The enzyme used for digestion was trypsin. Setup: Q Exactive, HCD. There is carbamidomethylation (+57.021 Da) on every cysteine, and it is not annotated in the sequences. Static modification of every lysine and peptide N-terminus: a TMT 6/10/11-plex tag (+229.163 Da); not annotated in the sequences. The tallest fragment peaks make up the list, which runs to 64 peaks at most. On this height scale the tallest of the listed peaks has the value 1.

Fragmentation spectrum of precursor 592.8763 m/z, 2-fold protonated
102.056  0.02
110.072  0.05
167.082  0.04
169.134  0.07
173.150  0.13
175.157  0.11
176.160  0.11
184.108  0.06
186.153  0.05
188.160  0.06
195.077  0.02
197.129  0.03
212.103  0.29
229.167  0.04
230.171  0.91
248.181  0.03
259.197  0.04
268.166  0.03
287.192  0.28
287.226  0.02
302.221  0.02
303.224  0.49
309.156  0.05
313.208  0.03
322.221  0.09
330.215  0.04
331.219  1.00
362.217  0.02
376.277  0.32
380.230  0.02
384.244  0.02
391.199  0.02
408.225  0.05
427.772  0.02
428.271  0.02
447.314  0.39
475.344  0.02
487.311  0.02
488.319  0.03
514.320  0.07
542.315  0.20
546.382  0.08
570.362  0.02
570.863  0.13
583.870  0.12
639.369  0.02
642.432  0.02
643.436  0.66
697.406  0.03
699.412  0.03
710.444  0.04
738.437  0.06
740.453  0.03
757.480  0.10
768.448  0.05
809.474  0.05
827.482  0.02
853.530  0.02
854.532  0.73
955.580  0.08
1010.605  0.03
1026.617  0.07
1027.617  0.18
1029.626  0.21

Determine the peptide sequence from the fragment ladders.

Taking the precursor at m/z 592.8763 with its charge of 2+, we get a neutral mass of 1183.738 Da.

The y ions, taken from the C-terminus, build up from water plus a proton (19.018):
y1 376.277: +357.259 = K(+229.16)
y2 447.314: +71.037 = A
y3 546.382: +99.068 = V
y4 643.436: +97.054 = P
y5 757.480: +114.044 = N
y6 854.532: +97.052 = P
From the last y ion to the intact peptide (MH+): 330.21 = T with the terminal +229.16

The b ions, taken from the N-terminus, build up from a proton (1.007):
b1 331.219: +330.212 = T with the terminal +229.16
b2 428.271: +97.052 = P
b3 542.315: +114.044 = N
b4 639.369: +97.054 = P
b5 738.437: +99.068 = V
b6 809.474: +71.037 = A
MH+ - H2O - last b ion: 357.26 = K(+229.16)

The spectrum is assigned to TPNPVAK, calculated mass 1183.733 Da.

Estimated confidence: near certain, 99%
Annotation:
  169.134 PV-CO internal
  184.108 PN-CO internal
  197.129 PV internal
  212.103 PN internal
  230.171 whole tag
  268.166 PVA internal
  303.224 a1
  309.156 PNP internal
  322.221 y4 2+
  331.219 b1
  376.277 y1
  408.225 PNPV internal
  427.772 y6 2+
  428.271 b2
  447.314 y2
  514.320 a3
  542.315 b3
  546.382 y3
  583.870 precursor-H2O 2+
  639.369 b4
  643.436 y4
  710.444 a5
  738.437 b5
  740.453 y5-NH3
  757.480 y5
  809.474 b6
  854.532 y6